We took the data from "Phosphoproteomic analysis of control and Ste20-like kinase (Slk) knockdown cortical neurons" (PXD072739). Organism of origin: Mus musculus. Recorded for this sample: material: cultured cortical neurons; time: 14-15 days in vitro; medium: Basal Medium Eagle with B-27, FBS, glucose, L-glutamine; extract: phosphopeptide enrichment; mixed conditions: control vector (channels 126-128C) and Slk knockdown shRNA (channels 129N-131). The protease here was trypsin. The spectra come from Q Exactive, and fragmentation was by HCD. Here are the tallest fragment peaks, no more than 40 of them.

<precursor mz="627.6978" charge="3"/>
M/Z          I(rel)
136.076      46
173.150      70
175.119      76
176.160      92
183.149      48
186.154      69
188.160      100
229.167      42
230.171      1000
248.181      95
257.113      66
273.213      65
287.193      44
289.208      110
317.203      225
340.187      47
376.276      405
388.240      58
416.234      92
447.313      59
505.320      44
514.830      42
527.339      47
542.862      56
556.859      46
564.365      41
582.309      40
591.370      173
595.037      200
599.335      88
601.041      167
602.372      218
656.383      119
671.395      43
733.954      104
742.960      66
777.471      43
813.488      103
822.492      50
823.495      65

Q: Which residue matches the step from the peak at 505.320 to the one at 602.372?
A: The peaks are 97.052 apart, matching proline (P) with residue mass 97.053.

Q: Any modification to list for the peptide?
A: Modified: yes (a TMT 6/10/11-plex tag on the N-terminus, a TMT 6/10/11-plex tag on K6, phosphorylation on S7 and a TMT 6/10/11-plex tag on K10).

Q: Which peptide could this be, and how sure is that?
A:
  [TMT6plex]-SPIEVK[TMT6plex]S[Phospho]PEK[TMT6plex] | 99%

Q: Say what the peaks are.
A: 376.276 (y1), 505.320 (y2), 602.372 (y3), 317.203 (b1), 527.339 (b3), 656.383 (b4), 556.859 (b6(2+)), 671.395 (y4-98), 514.830 (y5-98(2+)), 564.365 (y6-98(2+)), 733.954 (y9-98(2+)), 591.370 (b7-98(2+)), 289.208 (a1), 595.037 (precursor-98(3+)), 340.187 (internal PIE), 230.171 (intact tag)

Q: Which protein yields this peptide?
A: Neurofilament heavy polypeptide (Nefh, P19246), residues 763 to 772.

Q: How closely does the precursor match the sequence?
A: Calc. m/z 627.6949, error +4.6 ppm.

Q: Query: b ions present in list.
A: b1, b3, b4 and b6.